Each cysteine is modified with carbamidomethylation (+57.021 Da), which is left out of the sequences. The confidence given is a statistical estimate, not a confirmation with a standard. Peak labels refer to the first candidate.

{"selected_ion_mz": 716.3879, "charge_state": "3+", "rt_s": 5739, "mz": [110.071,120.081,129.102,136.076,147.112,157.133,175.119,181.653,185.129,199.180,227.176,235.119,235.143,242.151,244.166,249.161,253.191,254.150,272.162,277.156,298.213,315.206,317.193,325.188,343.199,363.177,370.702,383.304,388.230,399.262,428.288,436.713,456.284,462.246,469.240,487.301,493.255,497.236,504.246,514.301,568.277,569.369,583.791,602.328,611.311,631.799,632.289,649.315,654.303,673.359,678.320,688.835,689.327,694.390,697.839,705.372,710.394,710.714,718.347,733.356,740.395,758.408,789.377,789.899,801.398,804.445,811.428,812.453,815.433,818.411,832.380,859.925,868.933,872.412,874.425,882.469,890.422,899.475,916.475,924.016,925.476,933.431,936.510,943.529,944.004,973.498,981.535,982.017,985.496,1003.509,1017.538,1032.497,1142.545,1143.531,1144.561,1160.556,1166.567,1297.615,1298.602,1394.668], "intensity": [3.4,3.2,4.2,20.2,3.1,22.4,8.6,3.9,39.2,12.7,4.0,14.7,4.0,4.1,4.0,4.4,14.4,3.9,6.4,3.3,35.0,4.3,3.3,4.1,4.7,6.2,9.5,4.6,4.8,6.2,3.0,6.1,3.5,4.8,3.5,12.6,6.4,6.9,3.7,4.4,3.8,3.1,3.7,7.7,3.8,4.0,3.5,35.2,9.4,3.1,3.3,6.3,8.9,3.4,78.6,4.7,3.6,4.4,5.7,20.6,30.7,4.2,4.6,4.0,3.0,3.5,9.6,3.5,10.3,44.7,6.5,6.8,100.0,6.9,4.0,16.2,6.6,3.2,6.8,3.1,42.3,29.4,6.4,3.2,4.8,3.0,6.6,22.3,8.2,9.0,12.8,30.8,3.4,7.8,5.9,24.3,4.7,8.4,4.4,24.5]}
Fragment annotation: y1 +R (175.119); y3 +AA (317.193); y4 +A (388.230); y5 +V (487.301); y6 +D (602.328); y8 +DD (832.380); y9 +T (933.431); y10 +V (1032.497); y11 +Q (1160.556); y12 +H (1297.615); y12 2+ (649.315); y13 +P (1394.668); y13 2+ (697.839); y14 2+ +A (733.356); y15 2+ +L (789.899); y16 2+ +G (818.411); y17 2+ +T (868.933); y18 2+ +L (925.476); y19 2+ +L (982.017); y20 2+ +A (1017.538); b2 +LA (185.129); b3 +L (298.213); b6 +LTG (569.369); y11-H2O (1142.545); y11-NH3 (1143.531); y13-H2O 2+ (688.835); y13-NH3 2+ (689.327); y17-H2O 2+ (859.925); y18-H2O 2+ (916.475); y19-NH3 2+ (973.498); a2 (157.133); precursor-NH3 3+ (710.714); internal LL-CO (199.180); internal LL (227.176); internal PH (235.119); internal GLA (242.151); internal LTG-H2O (254.150); internal LTG (272.162); internal TGLA (343.199); internal PHQ (363.177); internal ALLT (399.262); internal PHQV (462.246); internal PHQVTD (678.320); Imm-H (110.071)
First choice: LALLTGLAPHQVTDDDVAAAR (firm, 99%)
Molecular formula: C93H155N27O31
Bonds covered: 18 of 20
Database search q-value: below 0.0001
Protein: Alkyl hydroperoxide reductase Rv2159c (Rv2159c, O06218)
Measured neutral mass: 2146.142 Da
Order not shown by the fragments: none

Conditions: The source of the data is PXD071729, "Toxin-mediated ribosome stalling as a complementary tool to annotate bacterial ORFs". The sample derives from Mycobacterium tuberculosis H37Rv. Peptides were produced with trypsin as the protease. Mass spectrometer used: Orbitrap Eclipse.